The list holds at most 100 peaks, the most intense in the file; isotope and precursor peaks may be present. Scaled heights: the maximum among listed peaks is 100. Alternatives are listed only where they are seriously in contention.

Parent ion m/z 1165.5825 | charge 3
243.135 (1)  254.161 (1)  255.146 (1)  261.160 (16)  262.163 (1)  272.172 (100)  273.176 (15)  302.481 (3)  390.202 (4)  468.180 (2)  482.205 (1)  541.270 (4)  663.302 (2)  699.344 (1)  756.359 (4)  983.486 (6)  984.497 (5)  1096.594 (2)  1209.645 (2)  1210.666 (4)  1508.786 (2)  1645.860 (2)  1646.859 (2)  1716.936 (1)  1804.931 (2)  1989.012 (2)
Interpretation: FLETGDTLTDDDLAAISAHDAILLGAVGGTPGDPR
Assignment confidence: highly likely
Other candidates: none
Modified residues: none; Calculated monoisotopic mass: 3493.7213 Da; Precursor mass error: +1.3 ppm; Share of listed intensity explained: 93%; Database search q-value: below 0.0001; Precursor neutral mass: 3493.726 Da; Stretches of unproven order: F1-L2, T4-D6, T7-S17, D20-I22, G25-V27, G29-T30, P31-D33, P34-R35
Assignments: [(243.135, "int. LE"), (254.161, "y2-H2O"), (255.146, "y2-NH3"), (261.160, "b2"), (262.163, "b2+i"), (272.172, "y2"), (273.176, "y2+i"), (390.202, "b3"), (541.270, "y5"), (663.302, "b6"), (699.344, "y7"), (756.359, "y8"), (983.486, "y11"), (984.497, "y11+i"), (1096.594, "y12"), (1209.645, "y13"), (1508.786, "y16"), (1645.860, "y17"), (1646.859, "y17+i"), (1716.936, "y18")]

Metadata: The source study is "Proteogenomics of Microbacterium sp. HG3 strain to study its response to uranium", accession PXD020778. The analysed material came from Microbacterium sp. Sample conditions: strain: HG3. Protease used: trypsin. Instrument | Q Exactive HF.